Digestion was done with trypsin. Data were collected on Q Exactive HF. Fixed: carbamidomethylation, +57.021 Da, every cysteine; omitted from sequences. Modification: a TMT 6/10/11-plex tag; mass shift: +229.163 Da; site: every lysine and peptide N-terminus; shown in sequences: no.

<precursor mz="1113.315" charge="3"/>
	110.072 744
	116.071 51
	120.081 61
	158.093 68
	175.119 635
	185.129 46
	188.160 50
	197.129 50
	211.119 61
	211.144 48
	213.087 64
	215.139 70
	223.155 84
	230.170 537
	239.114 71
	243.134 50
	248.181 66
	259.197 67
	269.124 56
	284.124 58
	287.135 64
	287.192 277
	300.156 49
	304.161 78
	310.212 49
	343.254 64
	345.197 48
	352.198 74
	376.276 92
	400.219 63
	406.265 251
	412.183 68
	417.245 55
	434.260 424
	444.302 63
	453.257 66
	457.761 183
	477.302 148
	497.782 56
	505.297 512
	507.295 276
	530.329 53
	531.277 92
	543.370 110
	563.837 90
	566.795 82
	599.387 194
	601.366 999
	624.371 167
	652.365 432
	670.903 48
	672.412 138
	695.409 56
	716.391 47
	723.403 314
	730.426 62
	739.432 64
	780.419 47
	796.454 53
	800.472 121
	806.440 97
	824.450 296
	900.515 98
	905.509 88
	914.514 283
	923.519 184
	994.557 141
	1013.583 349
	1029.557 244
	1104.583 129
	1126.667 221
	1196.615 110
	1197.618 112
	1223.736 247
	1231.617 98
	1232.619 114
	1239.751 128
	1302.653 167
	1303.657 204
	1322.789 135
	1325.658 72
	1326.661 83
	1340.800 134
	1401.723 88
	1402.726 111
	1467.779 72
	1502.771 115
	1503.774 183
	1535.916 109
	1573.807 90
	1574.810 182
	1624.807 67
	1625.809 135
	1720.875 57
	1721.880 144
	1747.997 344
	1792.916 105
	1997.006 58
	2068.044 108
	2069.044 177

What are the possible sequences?
LTVEQNVILTHIPDAQLPTLLAEPLLTR
Probability correct: 95%

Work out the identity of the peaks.
110.072  immonium H
158.093  y1-NH3
175.119  y1
230.170  intact tag
284.124  PDA internal
343.254  b1
352.198  LTH internal
412.183  PDAQ internal
444.302  b2
543.370  b3
599.387  y5
672.412  b4
730.426  b11-H2O++
739.432  b11++
800.472  b5
914.514  b6
1013.583  b7
1126.667  b8
1223.736  y11
1239.751  b9
1322.789  b10-H2O
1340.800  b10
1535.916  y14
1747.997  y16
Further peaks fit a co-eluting peptide: GFAFATVASDELADALIER, 2+, precursor 1113.09. Ions: y2 304.161, y3 417.245, b2 434.260, b3 505.297, y4 530.329, y5 601.366, b4 652.365, y6 716.391, b5 723.403, b6 824.450, y8 900.515, b7 923.519, b8 994.557, y9 1029.557, b10 1196.615, y11 1231.617, y12 1302.653, b11 1325.658, y13 1401.723, y14 1502.771, y15 1573.807, b14 1624.807, y16 1720.875